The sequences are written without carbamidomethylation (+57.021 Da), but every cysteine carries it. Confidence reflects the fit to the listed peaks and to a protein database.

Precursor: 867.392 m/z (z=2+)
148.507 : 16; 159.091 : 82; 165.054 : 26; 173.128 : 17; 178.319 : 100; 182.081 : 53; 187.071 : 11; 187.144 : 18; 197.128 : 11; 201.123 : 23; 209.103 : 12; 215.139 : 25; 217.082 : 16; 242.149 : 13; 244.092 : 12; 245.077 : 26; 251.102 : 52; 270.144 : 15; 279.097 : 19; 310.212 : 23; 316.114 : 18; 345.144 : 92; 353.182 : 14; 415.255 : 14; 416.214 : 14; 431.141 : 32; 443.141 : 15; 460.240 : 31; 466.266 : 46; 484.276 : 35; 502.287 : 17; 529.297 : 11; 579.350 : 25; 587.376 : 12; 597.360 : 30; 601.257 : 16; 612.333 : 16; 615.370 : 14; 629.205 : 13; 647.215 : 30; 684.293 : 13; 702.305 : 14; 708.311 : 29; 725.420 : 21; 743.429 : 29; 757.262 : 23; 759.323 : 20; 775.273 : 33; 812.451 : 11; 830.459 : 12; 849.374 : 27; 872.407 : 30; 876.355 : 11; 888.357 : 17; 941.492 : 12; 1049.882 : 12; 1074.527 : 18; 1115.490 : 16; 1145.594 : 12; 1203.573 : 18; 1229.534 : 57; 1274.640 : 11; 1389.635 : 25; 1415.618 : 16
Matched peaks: y1 +Y (182.08), y2 +Y (345.14), y6 (775.27), b2 +LT (215.14), b4 +IS (415.26), b5 +S (502.29), b6 +L (615.37), b7 +Q (743.43), b8 +S (830.46), b10 +ED (1074.53), b11 +E (1203.57), b13 +AD (1389.64), y6-H2O (757.26), b2-H2O (197.13), b3-H2O (310.21), b5-H2O (484.28), b6-H2O (597.36), b7-H2O (725.42), b8-H2O (812.45), b9-H2O (941.49), a2 (187.14), a6 (587.38), internal DEA (316.11), internal SSLQ (416.21), internal DEAD (431.14)
Best hit: LTISSLQSEDEADYY
Confidence: 99%
Intensity explained: 39% | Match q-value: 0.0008 | Protein match: Immunoglobulin lambda variable 4-69 (IGLV4-69, A0A075B6H9) | Protein positions: 97-111 | Measured neutral mass: 1732.769 Da | Stretches of unproven order: L1-T2, I3-S4, A12-D13

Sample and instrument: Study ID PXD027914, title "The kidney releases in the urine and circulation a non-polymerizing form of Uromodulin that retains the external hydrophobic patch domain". Origin (species): Homo sapiens. Conditions of this sample: method: Orbitrap Fusion Lumos, chymotrypsin digest, EThcD. Digestion protease: chymotrypsin. The spectra were recorded with HCD fragmentation.